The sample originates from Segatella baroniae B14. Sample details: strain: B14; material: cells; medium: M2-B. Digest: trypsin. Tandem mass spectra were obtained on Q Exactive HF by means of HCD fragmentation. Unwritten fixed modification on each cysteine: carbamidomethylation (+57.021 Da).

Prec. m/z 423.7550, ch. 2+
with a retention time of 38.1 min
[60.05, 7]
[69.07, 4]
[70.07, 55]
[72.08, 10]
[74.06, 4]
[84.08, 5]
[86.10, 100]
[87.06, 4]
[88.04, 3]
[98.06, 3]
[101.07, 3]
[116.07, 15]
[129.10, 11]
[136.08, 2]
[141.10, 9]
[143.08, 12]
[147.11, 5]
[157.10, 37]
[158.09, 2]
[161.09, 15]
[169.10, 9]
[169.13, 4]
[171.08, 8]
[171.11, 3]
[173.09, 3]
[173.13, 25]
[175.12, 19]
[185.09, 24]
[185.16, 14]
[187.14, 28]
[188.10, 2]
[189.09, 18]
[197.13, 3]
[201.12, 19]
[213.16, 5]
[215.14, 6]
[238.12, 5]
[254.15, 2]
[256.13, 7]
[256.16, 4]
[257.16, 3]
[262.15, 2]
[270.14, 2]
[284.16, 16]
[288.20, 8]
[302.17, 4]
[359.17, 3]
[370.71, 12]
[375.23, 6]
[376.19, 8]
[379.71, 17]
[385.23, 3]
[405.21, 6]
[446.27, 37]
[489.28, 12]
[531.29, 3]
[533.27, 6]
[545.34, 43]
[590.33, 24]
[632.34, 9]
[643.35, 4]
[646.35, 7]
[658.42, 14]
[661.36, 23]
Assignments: 175.12 = y1; 375.23 = y3; 446.27 = y4; 545.34 = y5; 658.42 = y6; 189.09 = b2; 302.17 = b3; 158.09 = y1-NH3; 257.16 = y2-NH3; 171.08 = b2-H2O; 284.16 = b3-H2O; 60.05 = a1; 161.09 = a2; 72.08 = imm. V; 74.06 = imm. T; 86.10 = imm. L/I
Hits:
- STIVATVR, firm
Intensity explained: 39%
Cleavages seen: 5 of 7
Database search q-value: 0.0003